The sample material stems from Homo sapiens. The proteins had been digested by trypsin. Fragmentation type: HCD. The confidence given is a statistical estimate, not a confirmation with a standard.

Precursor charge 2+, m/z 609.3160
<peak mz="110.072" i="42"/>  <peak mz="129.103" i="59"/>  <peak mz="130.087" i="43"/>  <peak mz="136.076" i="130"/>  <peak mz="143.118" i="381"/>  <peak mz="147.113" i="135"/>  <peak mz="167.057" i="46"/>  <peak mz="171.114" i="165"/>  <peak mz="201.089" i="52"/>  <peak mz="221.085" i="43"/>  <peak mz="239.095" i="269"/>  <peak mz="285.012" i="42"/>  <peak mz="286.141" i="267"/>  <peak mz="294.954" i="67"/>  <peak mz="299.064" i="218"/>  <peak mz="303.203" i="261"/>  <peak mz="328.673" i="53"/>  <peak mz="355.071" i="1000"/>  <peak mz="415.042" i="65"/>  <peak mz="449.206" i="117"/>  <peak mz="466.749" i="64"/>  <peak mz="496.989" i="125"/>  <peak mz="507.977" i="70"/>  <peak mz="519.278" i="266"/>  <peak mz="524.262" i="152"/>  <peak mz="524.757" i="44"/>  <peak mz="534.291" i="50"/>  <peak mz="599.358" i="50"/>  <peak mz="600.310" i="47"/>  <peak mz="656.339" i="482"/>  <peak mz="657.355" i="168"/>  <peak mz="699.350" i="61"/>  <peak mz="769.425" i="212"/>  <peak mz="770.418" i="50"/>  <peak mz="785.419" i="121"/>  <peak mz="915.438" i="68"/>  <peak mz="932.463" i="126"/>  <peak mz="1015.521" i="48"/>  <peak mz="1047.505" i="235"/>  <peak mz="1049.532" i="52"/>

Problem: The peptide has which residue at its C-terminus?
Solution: Lysine (K)

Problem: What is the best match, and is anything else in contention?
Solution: GLDYLHSERK
P(correct): 90%

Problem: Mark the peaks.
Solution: 147.113 is y1, 656.339 is y5, 328.673 is y5++, 769.425 is y6, 466.749 is y7++, 1047.505 is y8, 524.262 is y8++, 171.114 is b2, 286.141 is b3, 449.206 is b4, 699.350 is b6, 915.438 is b8, 129.103 is y1-H2O, 130.087 is y1-NH3, 143.118 is a2, 600.310 is precursor-H2O++, 110.072 is imm(H), 136.076 is imm(Y)

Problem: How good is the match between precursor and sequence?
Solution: The m/z calculates to 609.3173, so the error is -2.1 ppm.

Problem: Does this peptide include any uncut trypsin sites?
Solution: Yes, 1; the enzyme did not cut after R9.

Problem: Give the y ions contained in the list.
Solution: y1, y5, y6, y7 and y8.

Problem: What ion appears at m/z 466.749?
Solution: For m/z 466.749, the assignment is y7++: the last 7 residues (YLHSERK), charge 2+.